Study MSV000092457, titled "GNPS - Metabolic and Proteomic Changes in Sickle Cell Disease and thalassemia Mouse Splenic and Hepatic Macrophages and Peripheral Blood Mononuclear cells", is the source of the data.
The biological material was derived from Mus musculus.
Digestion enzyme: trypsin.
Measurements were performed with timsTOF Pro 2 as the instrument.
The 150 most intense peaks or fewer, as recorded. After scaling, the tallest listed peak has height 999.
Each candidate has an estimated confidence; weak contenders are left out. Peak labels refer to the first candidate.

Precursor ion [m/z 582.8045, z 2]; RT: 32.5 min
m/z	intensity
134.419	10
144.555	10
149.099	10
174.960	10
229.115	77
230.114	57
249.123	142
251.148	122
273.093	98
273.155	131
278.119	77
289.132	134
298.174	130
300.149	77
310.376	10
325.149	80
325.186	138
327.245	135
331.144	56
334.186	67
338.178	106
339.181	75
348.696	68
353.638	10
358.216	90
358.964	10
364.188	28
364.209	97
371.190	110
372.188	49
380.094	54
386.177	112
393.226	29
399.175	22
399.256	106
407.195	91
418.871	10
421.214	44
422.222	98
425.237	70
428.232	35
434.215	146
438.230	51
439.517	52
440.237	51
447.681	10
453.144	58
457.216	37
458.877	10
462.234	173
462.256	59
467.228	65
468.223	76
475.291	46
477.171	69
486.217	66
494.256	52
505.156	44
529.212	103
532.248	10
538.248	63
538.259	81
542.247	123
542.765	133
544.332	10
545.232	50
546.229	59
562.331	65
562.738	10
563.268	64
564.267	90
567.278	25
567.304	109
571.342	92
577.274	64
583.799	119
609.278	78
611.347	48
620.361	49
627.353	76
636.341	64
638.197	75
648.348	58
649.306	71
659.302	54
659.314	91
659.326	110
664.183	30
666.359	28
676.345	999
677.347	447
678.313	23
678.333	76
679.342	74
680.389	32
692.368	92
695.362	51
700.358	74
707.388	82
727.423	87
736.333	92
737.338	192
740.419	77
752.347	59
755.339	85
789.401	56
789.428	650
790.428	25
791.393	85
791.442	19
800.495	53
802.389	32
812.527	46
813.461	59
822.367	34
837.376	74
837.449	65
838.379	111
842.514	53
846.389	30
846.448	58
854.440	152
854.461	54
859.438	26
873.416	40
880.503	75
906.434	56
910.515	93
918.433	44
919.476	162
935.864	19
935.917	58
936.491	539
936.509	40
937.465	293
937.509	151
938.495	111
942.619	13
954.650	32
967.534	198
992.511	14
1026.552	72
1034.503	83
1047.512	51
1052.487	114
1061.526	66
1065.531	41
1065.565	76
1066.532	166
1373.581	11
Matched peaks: [(229.12, "b2"), (289.13, "y2-NH3"), (371.19, "int. LEQ"), (434.22, "y3"), (546.23, "y4-NH3"), (563.27, "y4"), (659.31, "y5-NH3"), (676.35, "y5"), (677.35, "y5 iso1"), (789.43, "y6"), (790.43, "y6 iso1"), (859.44, "b7"), (919.48, "y7-NH3"), (936.49, "y7"), (1047.51, "y8-H2O"), (1065.53, "y8")]
Ranking:
#1 VEFILEQMR (confidence 0.99)
Modified residues: none | Elemental formula: C52H85N13O15S | Calculated mass: 1163.6009 Da | Precursor mass error: -5.5 ppm | Share of listed intensity explained: 28% | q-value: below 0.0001 | Protein match: 26S proteasome non-ATPase regulatory subunit 12 (Psmd12, Q9D8W5) | Taxon: Mus musculus